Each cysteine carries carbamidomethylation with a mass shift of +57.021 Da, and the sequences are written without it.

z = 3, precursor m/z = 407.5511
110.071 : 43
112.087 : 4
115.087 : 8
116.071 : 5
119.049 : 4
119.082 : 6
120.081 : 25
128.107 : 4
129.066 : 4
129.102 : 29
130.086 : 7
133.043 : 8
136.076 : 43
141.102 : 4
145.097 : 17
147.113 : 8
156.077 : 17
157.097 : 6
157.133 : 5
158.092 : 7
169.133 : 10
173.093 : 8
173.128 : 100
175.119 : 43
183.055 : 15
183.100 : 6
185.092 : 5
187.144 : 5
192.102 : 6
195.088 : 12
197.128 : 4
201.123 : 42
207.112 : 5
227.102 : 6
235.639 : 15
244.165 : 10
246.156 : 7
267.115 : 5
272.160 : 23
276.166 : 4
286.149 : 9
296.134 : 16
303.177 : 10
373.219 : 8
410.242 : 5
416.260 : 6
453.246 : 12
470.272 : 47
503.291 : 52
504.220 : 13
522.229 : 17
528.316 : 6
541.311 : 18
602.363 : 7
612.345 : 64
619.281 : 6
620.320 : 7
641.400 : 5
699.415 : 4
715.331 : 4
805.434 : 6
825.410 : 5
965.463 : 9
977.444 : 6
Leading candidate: GHTPEPVSIQR
Est. probability: 99%
Calculated monoisotopic mass: 1219.6309 Da | Mass error: +0.4 ppm | Backbone bonds with an ion: 8 of 10 | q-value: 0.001 | Measured neutral mass: 1219.631 Da | Order not shown by the fragments: G1-H2, P4-E5
Annotated peaks: 110.071 is imm. H; 112.087 is imm. R-NH3; 158.092 is y1-NH3; 175.119 is y1; 195.088 is b2; 286.149 is y2-NH3; 296.134 is b3; 303.177 is y2; 416.260 is y3; 503.291 is y4; 504.220 is b5-H2O; 522.229 is b5; 602.363 is y5; 619.281 is b6; 699.415 is y6

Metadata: The study's record names Spodoptera frugiperda and Trichoplusia ni. Recorded for this sample: strain: Sf21; material: cells; extract: tryptic peptides, high pH reversed-phase prefractionated; method: MaxQuant Andromeda peak list, HCD FTMS. The digestion used trypsin. Multiply charged fragments may be listed at their singly charged m/z, since the data were charge-deconvoluted.